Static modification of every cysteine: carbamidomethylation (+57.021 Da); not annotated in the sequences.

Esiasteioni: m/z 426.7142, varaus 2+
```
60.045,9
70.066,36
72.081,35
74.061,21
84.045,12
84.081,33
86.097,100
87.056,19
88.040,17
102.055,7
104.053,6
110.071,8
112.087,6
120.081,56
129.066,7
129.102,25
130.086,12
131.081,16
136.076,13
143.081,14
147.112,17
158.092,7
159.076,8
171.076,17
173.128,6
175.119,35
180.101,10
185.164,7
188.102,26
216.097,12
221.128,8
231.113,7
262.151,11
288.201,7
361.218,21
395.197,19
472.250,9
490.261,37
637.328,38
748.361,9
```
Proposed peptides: {"NTFEVSR": "99%"}
Elemental formula: C36H57N11O13
Precursor error: +0.1 ppm
Explained intensity: 47%
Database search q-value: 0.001
Source protein: TBC1 domain family member 12 (Tbc1d12, Q6A039)
Protein positions: 196-202
Organism: Mus musculus
What each peak is:
```
60.045,9 = imm S
70.066,36 = unknown
72.081,35 = imm V
74.061,21 = imm T
84.045,12 = imm E-H2O
84.081,33 = unknown
86.097,100 = unknown
87.056,19 = a(1)
88.040,17 = unknown
102.055,7 = imm E
104.053,6 = unknown
110.071,8 = unknown
112.087,6 = imm R-NH3
120.081,56 = imm F
129.066,7 = unknown
129.102,25 = unknown
130.086,12 = unknown
131.081,16 = unknown
136.076,13 = unknown
143.081,14 = unknown
147.112,17 = unknown
158.092,7 = y(1)-NH3
159.076,8 = unknown
171.076,17 = unknown
173.128,6 = unknown
175.119,35 = y(1)
180.101,10 = unknown
185.164,7 = unknown
188.102,26 = a(2)
216.097,12 = b(2)
221.128,8 = unknown
231.113,7 = unknown
262.151,11 = y(2)
288.201,7 = unknown
361.218,21 = y(3)
395.197,19 = unknown
472.250,9 = y(4)-H2O
490.261,37 = y(4)
637.328,38 = y(5)
748.361,9 = unknown
```

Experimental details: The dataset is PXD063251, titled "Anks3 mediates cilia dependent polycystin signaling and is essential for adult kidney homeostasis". Organism of origin: Mus musculus. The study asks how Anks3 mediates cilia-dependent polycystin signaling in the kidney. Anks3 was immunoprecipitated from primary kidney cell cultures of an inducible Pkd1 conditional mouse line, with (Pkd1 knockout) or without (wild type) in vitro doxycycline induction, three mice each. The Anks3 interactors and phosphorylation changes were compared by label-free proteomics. Sample conditions: strain: Pkd1 flox/flox; Pax8rtTA; TetOCre; material: primary kidney cell culture; extract: anti-Anks3 immunoprecipitate, 75 kDa gel band. The peptides come from proteins digested with trypsin. Source instrument: Q Exactive Plus.